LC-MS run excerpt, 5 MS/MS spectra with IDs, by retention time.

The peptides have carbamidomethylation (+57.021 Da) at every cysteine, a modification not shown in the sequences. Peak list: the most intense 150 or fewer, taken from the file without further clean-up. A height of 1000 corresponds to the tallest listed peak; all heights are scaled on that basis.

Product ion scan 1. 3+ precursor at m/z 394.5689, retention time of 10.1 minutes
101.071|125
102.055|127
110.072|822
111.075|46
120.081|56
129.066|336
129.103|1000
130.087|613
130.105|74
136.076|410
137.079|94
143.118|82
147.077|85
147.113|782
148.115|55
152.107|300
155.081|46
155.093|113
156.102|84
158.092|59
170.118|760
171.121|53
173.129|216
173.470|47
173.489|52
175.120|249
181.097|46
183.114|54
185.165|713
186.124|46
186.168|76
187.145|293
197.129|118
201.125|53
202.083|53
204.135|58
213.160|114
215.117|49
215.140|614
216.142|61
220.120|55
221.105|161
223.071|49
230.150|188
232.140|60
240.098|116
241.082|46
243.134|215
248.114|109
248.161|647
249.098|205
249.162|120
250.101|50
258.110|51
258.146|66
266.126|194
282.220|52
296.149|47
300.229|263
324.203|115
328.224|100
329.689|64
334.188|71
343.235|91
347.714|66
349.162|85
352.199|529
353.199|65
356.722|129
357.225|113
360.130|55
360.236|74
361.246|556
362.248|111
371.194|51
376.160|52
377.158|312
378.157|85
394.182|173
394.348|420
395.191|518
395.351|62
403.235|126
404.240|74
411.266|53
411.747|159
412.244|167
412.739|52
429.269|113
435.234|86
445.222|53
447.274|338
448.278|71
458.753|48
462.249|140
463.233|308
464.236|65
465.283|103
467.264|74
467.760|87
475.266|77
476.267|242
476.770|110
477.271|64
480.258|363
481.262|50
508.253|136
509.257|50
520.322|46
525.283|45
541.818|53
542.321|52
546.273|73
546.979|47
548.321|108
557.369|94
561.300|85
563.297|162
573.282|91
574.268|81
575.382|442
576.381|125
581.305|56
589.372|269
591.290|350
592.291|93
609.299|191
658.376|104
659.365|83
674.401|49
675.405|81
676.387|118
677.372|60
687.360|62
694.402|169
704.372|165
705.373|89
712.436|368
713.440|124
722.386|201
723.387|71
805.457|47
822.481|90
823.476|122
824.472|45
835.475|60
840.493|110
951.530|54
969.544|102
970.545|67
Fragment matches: 101.07 (imm Q), 102.06 (imm E), 110.07 (imm H), 111.08 (imm H iso1), 129.10 (y1-18), 130.09 (y1-17), 130.11 (y1-18 iso1), 147.11 (y1), 148.12 (y1 iso1), 185.17 (a2), 186.17 (a2 iso1), 213.16 (b2), 230.15 (y2-18), 248.16 (y2), 249.16 (y2 iso1), 343.24 (y3-18), 347.71 (y5-18^2), 356.72 (y5^2), 357.23 (y5^2 iso1), 361.25 (y3), 362.25 (y3 iso1), 371.19 (int LEQ), 411.75 (y6-18^2), 412.24 (y6-17^2), 429.27 (int K[hydroxyisobutyryl]LT), 465.28 (int HK[hydroxyisobutyryl]L), 476.27 (y7-18^2), 476.77 (y7-18^2 iso1), 477.27 (y7-18^2 iso2), 480.26 (int QHK[hydroxyisobutyryl]), 481.26 (int QHK[hydroxyisobutyryl] iso1), 508.25 (int LEQH), 509.26 (int LEQH iso1), 541.82 (y8^2), 542.32 (y8^2 iso1), 557.37 (y4-18), 575.38 (y4), 576.38 (y4 iso1), 609.30 (int EQHK[hydroxyisobutyryl]), 712.44 (y5), 713.44 (y5 iso1), 822.48 (y6-18), 823.48 (y6-17), 824.47 (y6-17 iso1), 840.49 (y6), 951.53 (y7-18), 969.54 (y7), 970.55 (y7 iso1)
Match: VLEQHK[hydroxyisobutyryl]LTK
Posterior probability: 0.90

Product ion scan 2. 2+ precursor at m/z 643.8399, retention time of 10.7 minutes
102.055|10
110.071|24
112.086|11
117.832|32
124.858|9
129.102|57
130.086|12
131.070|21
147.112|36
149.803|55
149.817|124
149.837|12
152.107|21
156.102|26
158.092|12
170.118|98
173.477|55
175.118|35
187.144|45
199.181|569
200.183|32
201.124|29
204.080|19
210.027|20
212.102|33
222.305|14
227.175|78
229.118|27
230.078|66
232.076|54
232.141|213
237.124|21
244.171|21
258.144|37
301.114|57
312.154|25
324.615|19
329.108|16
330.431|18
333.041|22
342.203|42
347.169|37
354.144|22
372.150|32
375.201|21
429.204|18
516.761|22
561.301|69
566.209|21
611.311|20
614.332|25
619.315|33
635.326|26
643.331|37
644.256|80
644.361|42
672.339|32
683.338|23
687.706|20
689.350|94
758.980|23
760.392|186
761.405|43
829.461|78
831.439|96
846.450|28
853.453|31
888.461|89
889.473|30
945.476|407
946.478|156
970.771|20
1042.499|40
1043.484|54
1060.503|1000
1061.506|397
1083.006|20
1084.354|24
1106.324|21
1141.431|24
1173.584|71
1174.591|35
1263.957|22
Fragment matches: 112.09 (imm R-17), 158.09 (y1-17), 175.12 (y1), 199.18 (a2), 200.18 (a2 iso1), 201.12 (int ID-28), 227.18 (b2), 229.12 (int ID), 230.08 (int DGG), 232.14 (y2), 301.11 (int DGGA), 342.20 (b3), 347.17 (y3), 561.30 (y4), 635.33 (precursor-17^2), 672.34 (y5-17), 689.35 (y5), 760.39 (y6), 831.44 (y7), 888.46 (y8), 889.47 (y8 iso1), 945.48 (y9), 946.48 (y9 iso1), 1042.50 (y10-18), 1043.48 (y10-17), 1060.50 (y10), 1061.51 (y10 iso1), 1173.58 (y11), 1174.59 (y11 iso1)
Match: IIDGGAAQK[hydroxyisobutyryl]DGR
Posterior probability: 0.90

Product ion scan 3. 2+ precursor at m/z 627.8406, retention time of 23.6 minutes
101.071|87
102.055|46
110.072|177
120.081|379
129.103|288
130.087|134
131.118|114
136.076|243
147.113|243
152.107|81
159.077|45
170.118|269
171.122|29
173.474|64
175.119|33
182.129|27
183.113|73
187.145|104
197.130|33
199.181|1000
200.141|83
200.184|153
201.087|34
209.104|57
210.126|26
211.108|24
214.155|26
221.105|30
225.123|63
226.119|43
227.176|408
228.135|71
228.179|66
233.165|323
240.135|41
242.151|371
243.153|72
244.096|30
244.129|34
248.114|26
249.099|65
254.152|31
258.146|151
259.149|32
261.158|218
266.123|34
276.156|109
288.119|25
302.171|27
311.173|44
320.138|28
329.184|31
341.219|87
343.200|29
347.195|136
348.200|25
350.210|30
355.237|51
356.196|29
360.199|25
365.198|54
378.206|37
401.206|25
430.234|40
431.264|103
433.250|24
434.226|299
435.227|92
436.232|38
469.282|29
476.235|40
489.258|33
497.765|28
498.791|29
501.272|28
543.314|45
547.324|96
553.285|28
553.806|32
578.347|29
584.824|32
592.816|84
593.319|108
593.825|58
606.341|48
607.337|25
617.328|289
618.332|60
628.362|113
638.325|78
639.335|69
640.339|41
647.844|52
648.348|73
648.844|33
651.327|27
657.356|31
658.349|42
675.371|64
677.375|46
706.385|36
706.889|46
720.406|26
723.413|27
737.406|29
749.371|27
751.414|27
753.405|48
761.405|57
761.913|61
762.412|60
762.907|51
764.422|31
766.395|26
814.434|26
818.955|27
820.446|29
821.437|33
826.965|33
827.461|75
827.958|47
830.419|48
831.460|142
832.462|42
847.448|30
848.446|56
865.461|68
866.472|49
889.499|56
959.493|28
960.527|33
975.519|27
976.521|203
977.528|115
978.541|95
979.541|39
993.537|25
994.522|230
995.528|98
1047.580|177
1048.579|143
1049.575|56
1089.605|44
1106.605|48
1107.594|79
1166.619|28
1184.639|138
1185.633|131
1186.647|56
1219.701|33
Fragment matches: 102.06 (imm E), 120.08 (imm F), 129.10 (y1-18), 130.09 (y1-17), 136.08 (imm Y), 147.11 (y1), 233.17 (a2), 244.13 (y2-17), 261.16 (b2), 401.21 (int K[hydroxyisobutyryl]GE), 431.26 (y4), 435.23 (int YK[hydroxyisobutyryl]G), 436.23 (int YK[hydroxyisobutyryl]G iso1), 489.26 (b8-17^2), 497.77 (b8^2), 617.33 (y6), 618.33 (y6 iso1), 677.38 (b5-18), 814.43 (y7-17), 831.46 (y7), 832.46 (y7 iso1), 976.52 (b8-18), 977.53 (b8-18 iso1), 994.52 (b8), 995.53 (b8 iso1), 1089.61 (y9-18), 1107.59 (y9)
Match: FLYK[hydroxyisobutyryl]GEGLNK
Posterior probability: 0.90

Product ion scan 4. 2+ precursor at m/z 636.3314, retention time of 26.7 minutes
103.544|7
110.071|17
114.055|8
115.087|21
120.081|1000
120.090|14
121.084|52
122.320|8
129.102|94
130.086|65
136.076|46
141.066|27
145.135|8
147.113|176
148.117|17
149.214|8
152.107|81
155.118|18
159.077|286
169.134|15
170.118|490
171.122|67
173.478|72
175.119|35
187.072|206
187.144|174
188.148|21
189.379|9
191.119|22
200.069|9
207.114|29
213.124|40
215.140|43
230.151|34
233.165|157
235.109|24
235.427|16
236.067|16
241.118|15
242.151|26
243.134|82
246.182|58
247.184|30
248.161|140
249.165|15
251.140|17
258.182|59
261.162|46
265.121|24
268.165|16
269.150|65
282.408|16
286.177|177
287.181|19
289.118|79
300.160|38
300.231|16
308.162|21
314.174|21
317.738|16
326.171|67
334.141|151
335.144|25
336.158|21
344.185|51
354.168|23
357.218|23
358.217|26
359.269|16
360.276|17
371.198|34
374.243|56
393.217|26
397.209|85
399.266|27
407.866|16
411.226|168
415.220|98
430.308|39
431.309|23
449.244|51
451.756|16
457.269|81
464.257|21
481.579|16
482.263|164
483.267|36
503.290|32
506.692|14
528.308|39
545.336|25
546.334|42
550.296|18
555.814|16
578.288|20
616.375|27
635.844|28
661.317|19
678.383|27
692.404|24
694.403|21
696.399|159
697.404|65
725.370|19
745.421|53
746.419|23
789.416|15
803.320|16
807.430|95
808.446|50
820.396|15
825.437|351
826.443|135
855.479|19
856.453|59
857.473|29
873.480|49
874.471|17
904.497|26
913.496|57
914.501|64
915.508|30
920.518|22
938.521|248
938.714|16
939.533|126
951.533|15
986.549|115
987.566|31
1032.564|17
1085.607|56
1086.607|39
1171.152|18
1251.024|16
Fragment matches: 120.08 (imm F), 121.08 (imm F iso1), 129.10 (y1-18), 130.09 (y1-17), 136.08 (imm Y), 147.11 (y1), 148.12 (y1 iso1), 159.08 (a2), 187.07 (b2), 207.11 (int AY-28), 215.14 (int LE-28), 230.15 (y2-18), 233.17 (int FL-28), 235.11 (int AY), 243.13 (int LE), 248.16 (y2), 249.17 (y2 iso1), 258.18 (int K[hydroxyisobutyryl]A-28), 261.16 (int FL), 265.12 (int YT), 286.18 (int K[hydroxyisobutyryl]A), 287.18 (int K[hydroxyisobutyryl]A iso1), 326.17 (int EK[hydroxyisobutyryl]-18), 334.14 (b3), 335.14 (b3 iso1), 336.16 (int AYT), 344.19 (int EK[hydroxyisobutyryl]), 393.22 (y3-18), 397.21 (int EK[hydroxyisobutyryl]A-18), 411.23 (y3), 415.22 (int EK[hydroxyisobutyryl]A), 449.24 (int K[hydroxyisobutyryl]AY), 457.27 (int LEK[hydroxyisobutyryl]), 464.26 (y4-18), 482.26 (y4), 483.27 (y4 iso1), 528.31 (int LEK[hydroxyisobutyryl]A), 578.29 (int EK[hydroxyisobutyryl]AY), 678.38 (y5-18), 696.40 (y5), 697.40 (y5 iso1), 807.43 (y6-18), 825.44 (y6), 826.44 (y6 iso1), 920.52 (y7-18), 938.52 (y7), 939.53 (y7 iso1)
Match: DAFLEK[hydroxyisobutyryl]AYTK
Posterior probability: 0.90

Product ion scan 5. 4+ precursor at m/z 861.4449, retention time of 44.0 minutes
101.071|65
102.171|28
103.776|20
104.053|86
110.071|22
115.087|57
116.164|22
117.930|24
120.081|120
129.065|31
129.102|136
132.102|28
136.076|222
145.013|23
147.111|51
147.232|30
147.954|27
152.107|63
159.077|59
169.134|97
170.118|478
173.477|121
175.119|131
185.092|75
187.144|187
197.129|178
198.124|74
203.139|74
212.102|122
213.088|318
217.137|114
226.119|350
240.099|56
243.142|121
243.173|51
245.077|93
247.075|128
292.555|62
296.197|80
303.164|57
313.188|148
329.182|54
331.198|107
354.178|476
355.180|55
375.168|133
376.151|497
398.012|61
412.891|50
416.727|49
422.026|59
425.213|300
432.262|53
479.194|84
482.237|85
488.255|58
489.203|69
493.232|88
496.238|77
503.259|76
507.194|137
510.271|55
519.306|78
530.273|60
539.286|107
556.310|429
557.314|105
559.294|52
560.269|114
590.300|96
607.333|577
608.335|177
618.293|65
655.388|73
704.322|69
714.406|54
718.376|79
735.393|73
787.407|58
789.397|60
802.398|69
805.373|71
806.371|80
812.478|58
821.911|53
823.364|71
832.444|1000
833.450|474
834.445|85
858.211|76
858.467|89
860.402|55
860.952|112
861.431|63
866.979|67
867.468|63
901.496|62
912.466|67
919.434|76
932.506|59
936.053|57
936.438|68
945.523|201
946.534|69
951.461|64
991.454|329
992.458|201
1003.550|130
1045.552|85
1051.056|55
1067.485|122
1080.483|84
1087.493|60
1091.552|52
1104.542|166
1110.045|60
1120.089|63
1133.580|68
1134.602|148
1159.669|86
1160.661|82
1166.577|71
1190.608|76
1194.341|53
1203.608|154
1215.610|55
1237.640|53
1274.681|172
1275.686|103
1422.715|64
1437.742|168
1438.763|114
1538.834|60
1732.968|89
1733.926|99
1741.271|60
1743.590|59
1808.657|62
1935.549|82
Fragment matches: 101.07 (imm Q), 104.05 (imm M), 110.07 (imm H), 136.08 (imm Y), 175.12 (y1), 247.08 (b2), 296.20 (int PVV), 375.17 (int PNY), 376.15 (int PDY), 416.73 (y7^2), 488.26 (int PNYI), 489.20 (b4), 493.23 (int YDK[hydroxyisobutyryl]), 496.24 (b8^2), 503.26 (int KPNY), 507.19 (int PDYM), 510.27 (y4), 590.30 (y5-17), 607.33 (y5), 608.34 (y5 iso1), 718.38 (y6-17), 735.39 (y6), 832.44 (y7), 833.45 (y7 iso1), 858.47 (y14-17^2), 866.98 (y14^2), 932.51 (y15^2), 945.52 (y8), 946.53 (y8 iso1), 991.45 (b8), 992.46 (b8 iso1), 1087.49 (b9-17), 1104.54 (b9), 1120.09 (y18^2), 1159.67 (y9), 1203.61 (b10), 1274.68 (y10), 1275.69 (y10 iso1), 1437.74 (y11), 1732.97 (y14)
Match: MDLEKPNYIVPDYMPVVYDK[hydroxyisobutyryl]LPQPPTHR with an M+1 precursor
Posterior probability: 0.90

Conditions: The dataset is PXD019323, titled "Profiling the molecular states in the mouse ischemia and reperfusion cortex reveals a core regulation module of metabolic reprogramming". Taxonomy: Mus musculus. The digestion used trypsin. Instrument: Q Exactive Plus, HCD.